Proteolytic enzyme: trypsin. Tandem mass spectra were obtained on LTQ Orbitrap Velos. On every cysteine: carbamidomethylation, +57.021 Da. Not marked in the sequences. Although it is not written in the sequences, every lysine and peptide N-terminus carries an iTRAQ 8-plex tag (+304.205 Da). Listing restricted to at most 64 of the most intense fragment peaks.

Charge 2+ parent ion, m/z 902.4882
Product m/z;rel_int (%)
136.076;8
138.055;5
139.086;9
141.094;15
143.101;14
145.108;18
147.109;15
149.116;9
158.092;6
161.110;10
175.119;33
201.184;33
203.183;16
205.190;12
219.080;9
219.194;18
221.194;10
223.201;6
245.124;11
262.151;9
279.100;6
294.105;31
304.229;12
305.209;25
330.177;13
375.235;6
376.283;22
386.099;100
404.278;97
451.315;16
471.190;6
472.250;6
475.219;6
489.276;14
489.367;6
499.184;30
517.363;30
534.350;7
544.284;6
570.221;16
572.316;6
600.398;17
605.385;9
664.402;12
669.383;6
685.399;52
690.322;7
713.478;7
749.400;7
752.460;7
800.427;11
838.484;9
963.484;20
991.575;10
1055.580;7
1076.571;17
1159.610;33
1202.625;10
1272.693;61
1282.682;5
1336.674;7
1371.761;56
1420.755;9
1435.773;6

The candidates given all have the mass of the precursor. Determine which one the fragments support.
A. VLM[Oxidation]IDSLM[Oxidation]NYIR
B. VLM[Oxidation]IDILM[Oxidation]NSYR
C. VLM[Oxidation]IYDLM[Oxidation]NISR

C, that is, VLM[Oxidation]IYDLM[Oxidation]NISR. Matched b and y ions stand at 4 for A, 4 for B and 9 for C.

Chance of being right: 0.99
Ion assignments:
175.119: y1
262.151: y2
375.235: y3
489.276: y4
749.400: y6
404.278: b1
517.363: b2
664.402: b3
1055.580: b6
158.092: y1-NH3
245.124: y2-NH3
472.250: y4-NH3
572.316: y5-CH4SO
685.399: y6-CH4SO
800.427: y7-CH4SO
963.484: y8-CH4SO
1076.571: y9-CH4SO
600.398: b3-CH4SO
991.575: b6-CH4SO
376.283: a1
489.367: a2
136.076: imm. Y